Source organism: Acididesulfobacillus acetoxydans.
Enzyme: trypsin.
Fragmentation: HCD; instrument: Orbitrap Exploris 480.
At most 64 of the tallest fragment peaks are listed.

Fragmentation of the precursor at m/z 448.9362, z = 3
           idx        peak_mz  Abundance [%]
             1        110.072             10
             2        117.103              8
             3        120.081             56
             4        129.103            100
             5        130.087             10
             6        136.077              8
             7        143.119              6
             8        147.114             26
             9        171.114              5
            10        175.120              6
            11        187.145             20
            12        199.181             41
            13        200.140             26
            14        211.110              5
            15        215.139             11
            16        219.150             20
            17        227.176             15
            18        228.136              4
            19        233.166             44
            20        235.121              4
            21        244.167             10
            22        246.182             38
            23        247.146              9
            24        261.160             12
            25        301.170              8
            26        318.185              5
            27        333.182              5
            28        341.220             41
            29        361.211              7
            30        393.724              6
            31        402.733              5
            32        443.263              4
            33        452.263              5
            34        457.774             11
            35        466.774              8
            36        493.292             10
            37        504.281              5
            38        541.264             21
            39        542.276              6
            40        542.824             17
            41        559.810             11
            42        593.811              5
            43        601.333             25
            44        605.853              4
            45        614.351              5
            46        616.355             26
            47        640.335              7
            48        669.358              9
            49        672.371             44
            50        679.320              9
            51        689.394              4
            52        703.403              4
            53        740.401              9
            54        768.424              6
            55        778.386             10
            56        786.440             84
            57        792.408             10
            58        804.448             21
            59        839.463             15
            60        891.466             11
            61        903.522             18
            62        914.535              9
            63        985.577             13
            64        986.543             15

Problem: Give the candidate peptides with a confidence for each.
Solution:
#1 IFVAKPNTIDVK 99%

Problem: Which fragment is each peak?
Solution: {"147.114": "y1", "246.182": "y2", "361.211": "y3", "689.394": "y6", "786.440": "y7", "393.724": "y7^2", "914.535": "y8", "457.774": "y8^2", "985.577": "y9", "493.292": "y9^2", "542.824": "y10^2", "616.355": "y11^2", "261.160": "b2", "129.103": "y1-18", "130.087": "y1-17", "672.371": "y6-17", "768.424": "y7-18", "233.166": "a2", "443.263": "precursor-17^3", "318.185": "internal-FVA", "541.264": "internal-PNTID", "640.335": "internal-PNTIDV", "120.081": "imm. F"}

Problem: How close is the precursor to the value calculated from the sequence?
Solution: Taking 448.9344 as the calculated m/z, the error equals +4.1 ppm.

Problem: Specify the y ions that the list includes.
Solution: y1, y2, y3, y6, y7, y8, y9, y10 and y11.

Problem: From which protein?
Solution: Capsular polysaccharide biosynthesis protein CapD (DEACI_0264, A0A8S0W1N8), residues 562 to 573.

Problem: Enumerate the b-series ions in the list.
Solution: b2.